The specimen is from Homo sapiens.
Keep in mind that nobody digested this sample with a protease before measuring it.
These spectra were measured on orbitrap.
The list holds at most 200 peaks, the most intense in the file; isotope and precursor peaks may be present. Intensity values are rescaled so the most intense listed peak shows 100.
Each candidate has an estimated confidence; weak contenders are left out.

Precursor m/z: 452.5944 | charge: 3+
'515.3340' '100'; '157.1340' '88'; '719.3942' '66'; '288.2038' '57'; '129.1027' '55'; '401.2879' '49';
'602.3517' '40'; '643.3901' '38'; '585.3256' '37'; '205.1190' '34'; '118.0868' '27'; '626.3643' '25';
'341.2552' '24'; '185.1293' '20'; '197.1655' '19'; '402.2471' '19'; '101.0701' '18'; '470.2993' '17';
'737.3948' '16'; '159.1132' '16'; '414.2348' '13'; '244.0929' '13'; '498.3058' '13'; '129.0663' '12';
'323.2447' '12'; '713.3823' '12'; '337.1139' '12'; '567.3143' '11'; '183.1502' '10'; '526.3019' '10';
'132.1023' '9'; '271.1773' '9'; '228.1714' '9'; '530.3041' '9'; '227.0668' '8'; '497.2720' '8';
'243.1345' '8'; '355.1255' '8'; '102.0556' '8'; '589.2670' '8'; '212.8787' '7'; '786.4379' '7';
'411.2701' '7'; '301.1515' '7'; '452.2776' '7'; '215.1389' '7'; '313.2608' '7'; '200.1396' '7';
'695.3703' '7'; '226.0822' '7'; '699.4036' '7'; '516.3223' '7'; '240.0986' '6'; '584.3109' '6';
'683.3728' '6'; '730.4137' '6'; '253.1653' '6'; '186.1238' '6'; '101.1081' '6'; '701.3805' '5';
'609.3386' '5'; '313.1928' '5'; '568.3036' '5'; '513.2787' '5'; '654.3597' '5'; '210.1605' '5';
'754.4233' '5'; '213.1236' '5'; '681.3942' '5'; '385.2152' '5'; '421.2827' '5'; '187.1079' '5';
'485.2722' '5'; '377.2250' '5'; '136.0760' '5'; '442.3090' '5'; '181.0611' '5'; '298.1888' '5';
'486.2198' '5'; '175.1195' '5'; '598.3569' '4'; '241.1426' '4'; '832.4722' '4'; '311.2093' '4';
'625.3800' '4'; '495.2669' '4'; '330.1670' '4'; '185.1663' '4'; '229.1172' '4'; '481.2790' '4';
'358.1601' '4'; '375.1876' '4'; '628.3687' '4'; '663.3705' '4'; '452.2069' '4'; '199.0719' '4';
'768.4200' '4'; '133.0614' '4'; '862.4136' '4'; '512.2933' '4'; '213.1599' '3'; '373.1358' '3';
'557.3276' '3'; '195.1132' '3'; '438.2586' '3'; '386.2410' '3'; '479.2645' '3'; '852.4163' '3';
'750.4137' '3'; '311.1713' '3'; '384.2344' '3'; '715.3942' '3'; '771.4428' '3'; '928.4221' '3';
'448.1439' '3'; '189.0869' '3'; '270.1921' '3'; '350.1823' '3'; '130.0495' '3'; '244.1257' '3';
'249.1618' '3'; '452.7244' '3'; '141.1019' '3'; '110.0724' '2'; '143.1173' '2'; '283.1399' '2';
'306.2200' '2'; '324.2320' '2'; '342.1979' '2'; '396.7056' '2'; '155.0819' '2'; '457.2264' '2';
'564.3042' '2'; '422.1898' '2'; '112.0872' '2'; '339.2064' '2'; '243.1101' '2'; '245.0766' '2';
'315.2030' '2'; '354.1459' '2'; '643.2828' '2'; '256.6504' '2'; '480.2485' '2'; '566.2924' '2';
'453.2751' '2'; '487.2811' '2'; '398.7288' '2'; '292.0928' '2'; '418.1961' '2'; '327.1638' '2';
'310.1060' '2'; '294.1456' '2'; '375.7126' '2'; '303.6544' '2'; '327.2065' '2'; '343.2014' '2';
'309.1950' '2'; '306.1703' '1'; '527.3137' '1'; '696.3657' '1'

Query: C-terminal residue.
L/I = leucine or isoleucine.

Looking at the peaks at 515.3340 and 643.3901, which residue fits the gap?
A residue mass of 128.0586, that of glutamine (Q), matches the observed gap of 128.0561.

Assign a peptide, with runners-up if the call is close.
KVLEDQQNIRL
Confidence: firm
Competing matches: n/a

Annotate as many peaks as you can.
101.07 -> imm(Q) | 101.11 -> a1 | 102.06 -> imm(E) | 112.09 -> imm(R-NH3) | 132.10 -> y1 | 210.16 -> b2-H2O | 228.17 -> b2 | 270.19 -> y2-H2O | 271.18 -> y2-NH3 | 288.20 -> y2 | 313.26 -> a3 | 323.24 -> b3-H2O | 324.23 -> b3-NH3 | 341.26 -> b3 | 355.13 -> EDQ-H2O internal | 358.16 -> LED internal | 373.14 -> EDQ internal | 384.23 -> NIR internal | 401.29 -> y3 | 470.30 -> b4 | 486.22 -> LEDQ internal | 498.31 -> y4-NH3 | 512.29 -> QNIR internal | 515.33 -> y4 | 557.33 -> a5 | 567.31 -> b5-H2O | 568.30 -> b5-NH3 | 585.33 -> b5 | 626.36 -> y5-NH3 | 643.39 -> y5 | 695.37 -> b6-H2O | 713.38 -> b6 | 754.42 -> y6-NH3 | 771.44 -> y6